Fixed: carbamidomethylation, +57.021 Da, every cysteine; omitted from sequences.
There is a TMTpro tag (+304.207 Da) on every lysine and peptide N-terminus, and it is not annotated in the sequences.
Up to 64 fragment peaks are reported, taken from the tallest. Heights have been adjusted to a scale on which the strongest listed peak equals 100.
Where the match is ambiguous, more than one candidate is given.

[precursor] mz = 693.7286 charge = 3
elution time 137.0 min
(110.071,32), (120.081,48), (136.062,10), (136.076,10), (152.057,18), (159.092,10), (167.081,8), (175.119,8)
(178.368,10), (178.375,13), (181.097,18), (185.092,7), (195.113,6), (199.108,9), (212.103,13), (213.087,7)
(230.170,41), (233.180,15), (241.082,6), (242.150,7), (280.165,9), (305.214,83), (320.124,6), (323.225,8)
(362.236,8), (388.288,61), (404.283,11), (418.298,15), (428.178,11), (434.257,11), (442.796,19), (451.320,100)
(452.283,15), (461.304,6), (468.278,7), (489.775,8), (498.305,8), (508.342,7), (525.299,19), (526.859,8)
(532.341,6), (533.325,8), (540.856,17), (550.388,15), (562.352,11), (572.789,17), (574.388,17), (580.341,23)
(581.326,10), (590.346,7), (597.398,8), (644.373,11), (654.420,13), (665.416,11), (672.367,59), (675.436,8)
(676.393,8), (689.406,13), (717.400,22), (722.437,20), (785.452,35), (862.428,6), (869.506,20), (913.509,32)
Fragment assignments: y1 451.320, y2 550.388, y3 665.416, y4 722.437, y5 869.506, b1 362.236, b2 525.299, b3 672.367, b4 785.452, b5 913.509, a3 644.373, FGD internal 320.124, imm(F) 120.081, imm(Y) 136.076, cleaved tag 305.214
Call: GYFIQPTVFGDVK [almost certain]
Mods: only the fixed ones
Formula: C87[13C]14H153N17[15N]4O25
Precursor error: -2.8 ppm
Share of listed intensity explained: 43%
Bonds covered: 10 of 12
Protein's organism: Mus musculus
Measured neutral mass: 2078.164 Da

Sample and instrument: Taxon: Mus musculus. Recorded for this sample: material: pancreas tissue; extract: phosphopeptide enrichment (Fe-NTA). The sample was digested using trypsin. The mass spectrometer used was Orbitrap Fusion Lumos, with HCD as the fragmentation method.